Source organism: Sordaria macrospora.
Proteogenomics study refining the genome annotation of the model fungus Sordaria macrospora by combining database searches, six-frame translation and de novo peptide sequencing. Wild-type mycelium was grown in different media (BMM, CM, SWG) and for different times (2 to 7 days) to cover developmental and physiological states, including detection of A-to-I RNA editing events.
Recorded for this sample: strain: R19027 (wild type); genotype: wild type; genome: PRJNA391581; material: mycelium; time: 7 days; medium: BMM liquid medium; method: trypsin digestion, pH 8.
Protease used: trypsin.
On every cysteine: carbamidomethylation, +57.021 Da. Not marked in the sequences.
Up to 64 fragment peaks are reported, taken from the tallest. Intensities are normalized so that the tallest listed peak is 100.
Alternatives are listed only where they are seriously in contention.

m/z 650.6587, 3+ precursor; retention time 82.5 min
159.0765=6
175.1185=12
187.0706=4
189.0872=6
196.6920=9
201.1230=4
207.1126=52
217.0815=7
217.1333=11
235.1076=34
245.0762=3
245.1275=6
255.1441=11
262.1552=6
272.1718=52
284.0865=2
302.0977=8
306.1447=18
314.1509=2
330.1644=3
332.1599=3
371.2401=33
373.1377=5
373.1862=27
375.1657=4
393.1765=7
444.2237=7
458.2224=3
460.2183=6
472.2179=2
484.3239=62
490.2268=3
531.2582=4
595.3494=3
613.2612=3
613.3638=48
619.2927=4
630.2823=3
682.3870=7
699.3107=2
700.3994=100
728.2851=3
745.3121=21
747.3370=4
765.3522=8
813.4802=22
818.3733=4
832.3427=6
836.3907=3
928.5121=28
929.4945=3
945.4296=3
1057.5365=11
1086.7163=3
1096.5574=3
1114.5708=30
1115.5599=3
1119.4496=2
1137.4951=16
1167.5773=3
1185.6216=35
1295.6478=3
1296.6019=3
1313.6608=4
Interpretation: SFASPFQAGEDLSEIVPR (very high, 99%)
Modifications: none | Explained intensity: 90% | Cleavages seen: 16 of 17 | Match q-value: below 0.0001 | Protein: NAD-dependent epimerase/dehydratase domain-containing protein (SMACR_01192, A0A8S8ZX37) | Organism: Sordaria macrospora | Neutral mass: 1948.954 Da | Residues the ladder does not order: S1-F2
Peak labels:
159.0765=6 <int AS>
175.1185=12 <y1>
187.0706=4 <int GE>
189.0872=6 <int SE-CO>
196.6920=9 <n/a>
201.1230=4 <int LS>
207.1126=52 <a2>
217.0815=7 <int SE>
217.1333=11 <int PF-CO>
235.1076=34 <b2>
245.0762=3 <int ED>
245.1275=6 <int PF>
255.1441=11 <y2-NH3>
262.1552=6 <n/a>
272.1718=52 <y2>
284.0865=2 <int GED-H2O>
302.0977=8 <int GED>
306.1447=18 <b3>
314.1509=2 <int SPF-H2O>
330.1644=3 <int LSE>
332.1599=3 <int SPF>
371.2401=33 <y3>
373.1377=5 <int AGED>
373.1862=27 <int PFQ>
375.1657=4 <b4-H2O>
393.1765=7 <b4>
444.2237=7 <int PFQA>
458.2224=3 <n/a>
460.2183=6 <int SPFQ>
472.2179=2 <b5-H2O>
484.3239=62 <y4>
490.2268=3 <b5>
531.2582=4 <n/a>
595.3494=3 <y5-H2O>
613.2612=3 <n/a>
613.3638=48 <y5>
619.2927=4 <b6-H2O>
630.2823=3 <n/a>
682.3870=7 <y6-H2O>
699.3107=2 <n/a>
700.3994=100 <y6>
728.2851=3 <n/a>
745.3121=21 <n/a>
747.3370=4 <b7-H2O>
765.3522=8 <b7>
813.4802=22 <y7>
818.3733=4 <b8-H2O>
832.3427=6 <n/a>
836.3907=3 <b8>
928.5121=28 <y8>
929.4945=3 <n/a>
945.4296=3 <n/a>
1057.5365=11 <y9>
1086.7163=3 <n/a>
1096.5574=3 <y10-H2O>
1114.5708=30 <y10>
1115.5599=3 <n/a>
1119.4496=2 <n/a>
1137.4951=16 <b11>
1167.5773=3 <n/a>
1185.6216=35 <y11>
1295.6478=3 <y12-H2O>
1296.6019=3 <n/a>
1313.6608=4 <y12>